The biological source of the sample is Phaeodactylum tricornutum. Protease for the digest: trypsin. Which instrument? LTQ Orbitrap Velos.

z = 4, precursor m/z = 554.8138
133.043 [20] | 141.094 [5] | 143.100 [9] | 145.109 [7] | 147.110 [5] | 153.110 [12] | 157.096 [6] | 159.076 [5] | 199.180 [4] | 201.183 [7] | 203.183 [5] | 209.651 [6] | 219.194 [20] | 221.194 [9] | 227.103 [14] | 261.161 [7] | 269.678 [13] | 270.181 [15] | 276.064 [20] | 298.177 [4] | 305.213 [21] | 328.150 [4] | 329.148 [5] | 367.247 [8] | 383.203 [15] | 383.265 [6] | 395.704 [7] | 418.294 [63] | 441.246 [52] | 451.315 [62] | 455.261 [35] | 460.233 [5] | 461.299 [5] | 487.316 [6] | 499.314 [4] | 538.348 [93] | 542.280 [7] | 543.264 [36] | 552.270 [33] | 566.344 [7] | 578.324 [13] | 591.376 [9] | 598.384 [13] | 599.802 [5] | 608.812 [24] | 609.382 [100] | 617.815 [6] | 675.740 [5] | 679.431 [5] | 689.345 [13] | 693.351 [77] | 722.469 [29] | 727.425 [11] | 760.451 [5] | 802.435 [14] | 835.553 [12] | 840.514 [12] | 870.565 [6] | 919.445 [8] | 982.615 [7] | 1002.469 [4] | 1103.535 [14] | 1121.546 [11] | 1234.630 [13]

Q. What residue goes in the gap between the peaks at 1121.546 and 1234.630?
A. The match is leucine or isoleucine (L/I): gap 113.084, residue mass 113.084.

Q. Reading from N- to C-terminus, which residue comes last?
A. Lysine, K.

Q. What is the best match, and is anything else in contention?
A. [iTRAQ8plex]-LC[Carbamidomethyl]DPETTLFLIASK[iTRAQ8plex], probability 99%

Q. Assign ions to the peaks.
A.
133.043	C(cam) immonium
159.076	int AS
227.103	int PE
261.161	y2-NH3++
269.678	y2++
276.064	int C[Carbamidomethyl]D
305.213	cleaved tag
328.150	int PET
418.294	b1
451.315	y1
538.348	y2
542.280	int PETTL
578.324	b2
591.376	y3-H2O
609.382	y3
689.345	int PETTLF
693.351	b3
722.469	y4
835.553	y5
919.445	b5
982.615	y6
1103.535	b7-H2O
1121.546	b7
1234.630	b8

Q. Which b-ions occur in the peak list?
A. b1, b2, b3, b5, b7 and b8.

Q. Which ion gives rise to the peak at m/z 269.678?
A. The identity of the m/z 269.678 peak is y2++: the last 2 residues (SK), charge 2+.

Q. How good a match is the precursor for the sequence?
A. The theoretical m/z is 554.8169, which gives an error of -5.5 ppm.